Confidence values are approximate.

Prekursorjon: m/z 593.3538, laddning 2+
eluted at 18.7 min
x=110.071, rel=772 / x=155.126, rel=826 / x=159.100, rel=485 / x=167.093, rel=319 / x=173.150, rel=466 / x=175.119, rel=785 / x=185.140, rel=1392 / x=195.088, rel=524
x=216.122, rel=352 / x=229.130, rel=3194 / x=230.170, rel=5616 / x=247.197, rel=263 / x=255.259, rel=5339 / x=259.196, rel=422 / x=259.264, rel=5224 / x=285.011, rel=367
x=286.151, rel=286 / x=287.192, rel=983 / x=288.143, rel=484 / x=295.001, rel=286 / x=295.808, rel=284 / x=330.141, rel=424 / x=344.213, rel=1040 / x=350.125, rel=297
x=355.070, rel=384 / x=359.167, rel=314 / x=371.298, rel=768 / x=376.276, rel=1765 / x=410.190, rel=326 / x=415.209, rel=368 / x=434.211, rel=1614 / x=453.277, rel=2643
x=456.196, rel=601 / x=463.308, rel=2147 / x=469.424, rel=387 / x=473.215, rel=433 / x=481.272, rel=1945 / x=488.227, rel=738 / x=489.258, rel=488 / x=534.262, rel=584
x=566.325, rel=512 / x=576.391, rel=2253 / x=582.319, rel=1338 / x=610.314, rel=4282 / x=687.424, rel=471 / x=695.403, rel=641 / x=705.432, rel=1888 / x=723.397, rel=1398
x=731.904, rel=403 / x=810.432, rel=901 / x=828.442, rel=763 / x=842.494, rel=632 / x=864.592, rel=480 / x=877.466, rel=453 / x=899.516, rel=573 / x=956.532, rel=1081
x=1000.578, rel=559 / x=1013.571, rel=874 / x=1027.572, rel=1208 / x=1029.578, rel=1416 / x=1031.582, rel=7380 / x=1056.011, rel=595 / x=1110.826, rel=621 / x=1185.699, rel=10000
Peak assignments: 110.07 (immonium H) | 230.17 (whole tag) | 259.20 (a1+) | 287.19 (b1+) | 344.21 (b2+) | 376.28 (y1+) | 453.28 (a3+) | 463.31 (y2+) | 481.27 (b3+) | 576.39 (y3+) | 582.32 (a4+) | 610.31 (b4+) | 687.42 (y4-H2O+) | 695.40 (a5+) | 705.43 (y4+) | 723.40 (b5+) | 810.43 (b6+) | 842.49 (y5+) | 899.52 (y6+) | 1185.70 (p+)
Rank 1: (tmt)-GGHELSK(tmt)
Probability: 0.99
Close rivals: -
Modifications: a TMT 6/10/11-plex tag on the N-terminus and a TMT 6/10/11-plex tag on K7; Molecular formula: C46[13C]8H90N12[15N]2O15; Theoretical neutral mass: 1184.6919 Da; Error: +1.0 ppm; Explained intensity: 48%; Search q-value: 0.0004; Residues whose order the peaks leave open: none

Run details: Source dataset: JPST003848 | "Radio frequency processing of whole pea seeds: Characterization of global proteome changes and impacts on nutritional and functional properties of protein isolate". Organism of origin: Lathyrus oleraceus subsp. oleraceus. Sample conditions: material: seed protein isolate. The sample was digested using trypsin. MS instrument: Q Exactive.